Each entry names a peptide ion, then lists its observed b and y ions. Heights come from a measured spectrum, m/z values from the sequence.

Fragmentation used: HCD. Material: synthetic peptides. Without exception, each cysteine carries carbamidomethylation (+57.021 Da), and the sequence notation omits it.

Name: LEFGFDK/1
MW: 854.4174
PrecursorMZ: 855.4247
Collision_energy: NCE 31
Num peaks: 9
243.134 14 b2
262.140 15 y2
390.202 11 b3
409.208 16 y3
447.224 12 b4
466.230 28 y4
594.292 12 b5
613.298 100 y5
709.319 26 b6

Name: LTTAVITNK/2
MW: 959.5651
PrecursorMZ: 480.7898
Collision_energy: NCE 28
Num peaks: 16
147.113 3 y1
215.139 31 b2
261.156 8 y2
287.682 1 y5++
316.187 1 b3
323.200 2 y6++
362.203 22 y3
373.724 3 y7++
387.224 3 b4
424.248 2 y8++
475.287 26 y4
486.292 5 b5
574.356 33 y5
645.393 32 y6
746.441 100 y7
847.488 30 y8

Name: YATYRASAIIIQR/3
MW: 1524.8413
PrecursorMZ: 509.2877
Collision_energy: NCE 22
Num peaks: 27
175.119 1 y1
208.634 1 y3++
235.108 18 b2
265.176 6 y4++
303.178 5 y2
321.719 4 y5++
328.164 1 b5++
336.155 2 b3
407.198 2 b7++
416.262 21 y3
442.717 4 b8++
499.259 6 b9++
514.322 2 y9++
529.346 27 y4
555.801 3 b10++
595.854 9 y10++
612.343 1 b11++
642.430 6 y5
646.378 100 y11++
655.320 1 b5
681.896 31 y12++
713.467 2 y6
726.357 1 b6
813.389 1 b7
884.426 14 b8
997.510 11 b9
1110.594 2 b10

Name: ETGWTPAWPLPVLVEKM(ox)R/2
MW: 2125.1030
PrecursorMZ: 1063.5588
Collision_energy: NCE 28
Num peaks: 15
474.198 5 b4
575.246 16 b5
599.355 7 y10++
692.394 13 y11++
743.336 6 b7
776.439 48 y13++
791.444 5 y6
826.963 13 y14++
929.415 16 b8
987.566 22 y8
1100.650 5 y9
1197.702 100 y10
1383.782 15 y11
1551.872 57 y13
1652.919 7 y14